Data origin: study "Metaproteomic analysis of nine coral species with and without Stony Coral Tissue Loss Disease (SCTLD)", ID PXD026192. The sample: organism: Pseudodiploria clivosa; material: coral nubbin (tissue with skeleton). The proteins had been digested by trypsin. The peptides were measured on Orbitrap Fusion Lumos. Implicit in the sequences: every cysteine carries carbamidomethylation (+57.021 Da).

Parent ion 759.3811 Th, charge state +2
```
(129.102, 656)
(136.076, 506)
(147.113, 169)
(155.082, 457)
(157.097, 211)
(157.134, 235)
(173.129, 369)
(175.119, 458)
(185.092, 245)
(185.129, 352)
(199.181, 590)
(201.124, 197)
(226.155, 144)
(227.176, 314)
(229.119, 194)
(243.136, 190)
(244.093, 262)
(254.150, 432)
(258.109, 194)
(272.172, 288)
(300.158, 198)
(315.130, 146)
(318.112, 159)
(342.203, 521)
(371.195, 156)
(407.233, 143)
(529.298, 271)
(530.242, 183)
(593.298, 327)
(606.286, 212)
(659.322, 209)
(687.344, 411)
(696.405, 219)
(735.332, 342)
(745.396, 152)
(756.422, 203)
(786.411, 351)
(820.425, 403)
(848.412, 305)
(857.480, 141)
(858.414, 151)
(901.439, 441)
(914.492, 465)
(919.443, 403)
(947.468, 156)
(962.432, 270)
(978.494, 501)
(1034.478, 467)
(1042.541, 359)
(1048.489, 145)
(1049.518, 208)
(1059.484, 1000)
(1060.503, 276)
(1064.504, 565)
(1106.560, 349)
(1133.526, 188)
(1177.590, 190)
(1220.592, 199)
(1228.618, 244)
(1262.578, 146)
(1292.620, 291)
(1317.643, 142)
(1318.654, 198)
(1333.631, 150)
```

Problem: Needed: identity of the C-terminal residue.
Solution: Arginine, R.

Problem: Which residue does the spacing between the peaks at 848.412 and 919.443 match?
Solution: With a residue mass of 71.037, alanine (A) matches the gap of 71.031.

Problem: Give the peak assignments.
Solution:
1034.478,y9
175.119,y1
901.439,y8-H2O
919.443,y8
185.129,b2
735.332,y6
848.412,y7
157.134,a2
606.286,y5
371.195,b4
1333.631,y12
1262.578,y11

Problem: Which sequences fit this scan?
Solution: IAADLDAIESDQTR
Certainty: 99%
Not ruled out: none found

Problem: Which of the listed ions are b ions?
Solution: b2 and b4.

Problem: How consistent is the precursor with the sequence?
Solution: The computed m/z is 759.3757; the error is therefore +7.1 ppm.

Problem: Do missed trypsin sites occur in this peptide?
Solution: There are none.